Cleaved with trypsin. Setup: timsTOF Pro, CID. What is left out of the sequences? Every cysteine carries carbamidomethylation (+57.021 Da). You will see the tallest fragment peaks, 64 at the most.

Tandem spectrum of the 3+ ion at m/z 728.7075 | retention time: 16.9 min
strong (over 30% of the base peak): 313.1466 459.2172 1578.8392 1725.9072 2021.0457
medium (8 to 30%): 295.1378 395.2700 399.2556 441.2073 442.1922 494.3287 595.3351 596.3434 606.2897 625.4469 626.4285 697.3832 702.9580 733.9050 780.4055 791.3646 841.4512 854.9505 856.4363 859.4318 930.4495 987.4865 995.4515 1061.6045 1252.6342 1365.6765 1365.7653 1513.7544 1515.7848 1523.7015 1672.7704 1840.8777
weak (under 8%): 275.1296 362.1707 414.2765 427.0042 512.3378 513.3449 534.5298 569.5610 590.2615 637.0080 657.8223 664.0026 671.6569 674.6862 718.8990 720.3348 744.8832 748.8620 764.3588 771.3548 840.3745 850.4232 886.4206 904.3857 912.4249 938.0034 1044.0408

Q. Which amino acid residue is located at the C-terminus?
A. Q = glutamine.

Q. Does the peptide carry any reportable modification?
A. Modifications to report: none.

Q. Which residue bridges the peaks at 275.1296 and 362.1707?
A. Peak-to-peak difference 87.0411; matches serine (S), residue mass 87.0320.

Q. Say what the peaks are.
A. 275.1296 (y2+ +QQ), 362.1707 (y3+ +S), 459.2172 (y4+ +P), 606.2897 (y5+ +F), 720.3348 (y6+ +N), 791.3646 (y7+ +A), 995.4515 (y9+ +GF), 1672.7704 (y16+), 886.4206 (y17++ +V), 512.3378 (b5+), 1061.6045 (b10+), 595.3351 (b12++ +GA), 697.3832 (b14++ +GF), 1578.8392 (b16+ +AN), 1725.9072 (b17+ +F), 441.2073 (y4-H2O+), 442.1922 (y4-NH3+), 771.3548 (y15-H2O++), 1840.8777 (y18-H2O+), 395.2700 (b4-H2O+), 494.3287 (b5-H2O+), 854.9505 (b17-NH3++), 2021.0457 (b20-NH3+), 295.1378 (int(PSQ-H2O)), 313.1466 (int(PSQ))

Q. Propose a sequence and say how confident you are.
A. VLLSVLGNHQGAGFANFPSQQ - almost certain, 99%

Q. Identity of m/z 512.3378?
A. The annotation at m/z 512.3378 is b5+, which stands for the first 5 residues (VLLSV), charge 1+.